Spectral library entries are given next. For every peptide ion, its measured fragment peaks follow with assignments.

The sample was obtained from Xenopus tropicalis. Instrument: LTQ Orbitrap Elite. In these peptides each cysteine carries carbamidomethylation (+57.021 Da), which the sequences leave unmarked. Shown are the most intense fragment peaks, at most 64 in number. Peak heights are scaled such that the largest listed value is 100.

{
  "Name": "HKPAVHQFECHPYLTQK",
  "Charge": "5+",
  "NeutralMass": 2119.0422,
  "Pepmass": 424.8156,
  "peaks": [[147.113, 35.9, "y1"], [155.092, 19.0], [169.096, 28.1, "internal-PA"], [186.091, 7.2], [203.630, 15.6], [214.799, 19.2], [224.131, 9.4, "b6+++"], [229.805, 9.4], [230.112, 23.5, "internal-TQ"], [231.113, 25.2], [233.128, 100.0, "internal-PY-CO"], [237.134, 8.4, "internal-VH"], [239.149, 7.1], [240.134, 37.6], [242.185, 7.7], [248.150, 34.2, "b2-H2O"], [253.075, 10.5], [257.160, 25.1, "y2-H2O"], [258.144, 31.5, "y2-NH3"], [261.123, 41.6, "internal-PY"], [266.127, 7.2, "internal-HQ"], [266.161, 94.6, "b2"], [268.165, 19.8, "internal-PAV"], [270.101, 22.3, "internal-CH-CO"], [275.171, 24.2, "y2"], [277.153, 8.3, "internal-YL"], [298.097, 23.2, "internal-CH"], [299.183, 20.8], [313.182, 8.1], [321.694, 50.1], [335.691, 89.1, "b6++"], [344.206, 22.0], [359.545, 18.7], [374.206, 17.3, "internal-PYL"], [375.212, 41.1, "y6++"], [376.219, 60.2, "y3"], [399.722, 35.8, "b7++"], [405.223, 22.3, "internal-PAVH"], [418.224, 20.3], [448.551, 19.6], [449.221, 9.6], [457.246, 10.0], [471.293, 7.9, "y4-H2O"], [473.259, 10.5, "b8++"], [482.271, 8.6], [487.264, 21.2], [489.303, 45.5, "y4"], [533.315, 23.9, "b5"], [535.258, 19.5], [537.778, 10.4, "b9++"], [539.748, 9.5], [544.924, 7.5], [609.285, 16.4, "b10-NH3++"], [617.796, 7.9, "b10++"], [634.353, 7.3, "y5-H2O"], [652.364, 58.5, "y5"], [653.358, 24.6, "b6-NH3"], [669.804, 20.8], [672.328, 10.4], [686.325, 31.6, "b11++"], [749.417, 54.3, "y6"], [809.399, 22.1], [969.428, 28.5], [1106.490, 9.6]]
}
How sure: 99%

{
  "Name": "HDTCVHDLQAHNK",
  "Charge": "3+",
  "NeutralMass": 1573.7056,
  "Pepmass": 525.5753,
  "peaks": [[110.071, 100.0, "imm H"], [120.080, 1.3], [129.093, 2.1], [129.102, 42.9, "y1-H2O"], [130.086, 9.8, "y1-NH3"], [138.065, 1.9], [147.112, 10.5, "y1"], [164.080, 1.4], [175.118, 1.6], [181.107, 5.7], [209.090, 1.9], [226.117, 6.5], [235.084, 1.4, "b2-H2O"], [235.107, 4.9], [239.149, 4.3], [240.132, 1.7], [244.128, 2.3, "y2-NH3"], [244.164, 5.1], [253.092, 19.2, "b2"], [261.155, 13.2, "y2"], [262.154, 1.3, "y2 iso1"], [351.165, 1.3], [354.140, 1.4, "b3"], [357.175, 1.3, "internal-DLQ"], [361.653, 6.9], [375.652, 4.2, "b6++"], [381.187, 1.5, "y3-NH3"], [397.175, 1.7], [398.214, 4.5, "y3"], [410.241, 1.4], [429.529, 1.5], [433.165, 14.9, "b7++"], [469.250, 3.7, "y4"], [476.271, 1.6], [483.216, 2.3], [484.209, 1.9], [489.712, 4.3, "b8++"], [496.163, 1.3, "b4-H2O"], [498.221, 1.9], [514.168, 6.0, "b4"], [522.231, 5.5], [536.845, 1.4], [537.274, 3.7], [546.262, 2.0], [553.736, 5.4, "b9++"], [564.291, 1.5], [565.271, 3.8], [580.290, 1.3], [585.242, 6.5, "a5"], [589.254, 2.1, "b10++"], [589.764, 1.6, "b10++ iso1"], [597.303, 2.1, "y5"], [613.234, 12.8, "b5"], [679.321, 1.6], [680.307, 1.4], [710.396, 4.6, "y6"], [715.298, 1.4], [719.333, 2.1, "y12++"], [747.462, 4.8], [808.399, 1.5, "y7-NH3"], [825.420, 6.4, "y7"], [865.317, 2.0, "b7"], [962.475, 4.1, "y8"], [1177.503, 5.3, "b10"]]
}
How sure: 99%

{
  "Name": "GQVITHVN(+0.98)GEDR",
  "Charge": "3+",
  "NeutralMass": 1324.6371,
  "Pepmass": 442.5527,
  "peaks": [[101.071, 9.7, "imm Q"], [104.053, 3.5], [110.071, 55.3, "imm H"], [112.087, 4.0, "imm R-NH3"], [129.066, 38.8], [129.102, 24.2], [130.086, 6.7], [136.076, 3.6], [138.066, 3.2], [141.066, 17.5], [143.082, 3.4], [147.112, 10.5], [152.034, 30.3], [157.133, 35.9], [158.092, 10.9, "a2"], [169.061, 73.0, "b2-NH3"], [172.072, 6.9], [175.119, 50.1, "y1"], [183.112, 16.6], [185.129, 7.3], [185.165, 25.2, "internal-VI-CO"], [186.087, 100.0, "b2"], [187.144, 9.3, "internal-IT-CO"], [188.102, 9.3], [195.087, 11.1], [201.122, 3.2], [209.139, 11.2, "internal-HV-CO"], [211.119, 4.0, "internal-TH-CO"], [213.160, 15.3, "internal-VI"], [215.138, 3.6, "internal-IT"], [216.097, 4.2], [223.107, 5.9], [237.134, 9.3, "internal-HV"], [239.113, 42.3, "internal-TH"], [240.134, 8.3], [243.109, 3.3], [285.155, 8.1, "b3"], [290.145, 28.7, "y2"], [334.189, 9.0, "internal-ITH-H2O"], [338.181, 15.7, "internal-THV"], [352.198, 12.1, "internal-ITH"], [414.184, 44.5, "y7++"], [414.236, 3.2], [423.269, 6.9], [425.258, 8.2], [451.263, 8.4, "internal-VITH"], [453.208, 4.1, "internal-THVN(+0.98)"], [464.709, 31.7, "y8++"], [476.209, 56.2, "y4"], [481.718, 3.5], [521.250, 9.9, "y9++"], [554.308, 12.0], [570.783, 7.6, "y10++"], [574.211, 11.4, "y5-NH3"], [591.235, 98.3, "y5"], [626.303, 3.7, "y11-NH3++"], [626.801, 6.2], [667.387, 12.9], [671.417, 13.5], [690.303, 90.7, "y6"], [715.401, 12.1], [827.364, 17.8, "y7"], [828.354, 3.8, "y7 iso1"], [928.408, 21.0, "y8"]]
}
How sure: 99%